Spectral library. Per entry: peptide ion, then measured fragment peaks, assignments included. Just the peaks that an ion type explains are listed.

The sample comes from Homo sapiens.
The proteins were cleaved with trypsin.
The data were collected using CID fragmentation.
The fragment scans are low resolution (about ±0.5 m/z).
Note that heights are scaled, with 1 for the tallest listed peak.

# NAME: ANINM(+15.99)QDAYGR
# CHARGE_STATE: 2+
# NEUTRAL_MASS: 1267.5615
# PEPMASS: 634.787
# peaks
232.13 <0.12> y(2)+
395.18 <0.13> y(3)+ or b(4)-H2O+
466.23 <0.09> y(4)+
485.63 <0.05> y(8)++
542.23 <0.23> b(5)-H2O+ or y(9)++
560.12 <0.08> b(5)+
581.46 <0.17> y(5)+
599.18 <0.12> y(10)++
625.55 <1.00> parent-H2O++
709.41 <0.07> y(6)+
856.20 <0.13> y(7)+ or b(8)-H2O+
970.33 <0.30> y(8)+
971.43 <0.11> y(8)+ isotope
1020.26 <0.09> b(9)-NH3+
1083.34 <0.06> y(9)+
How sure: very high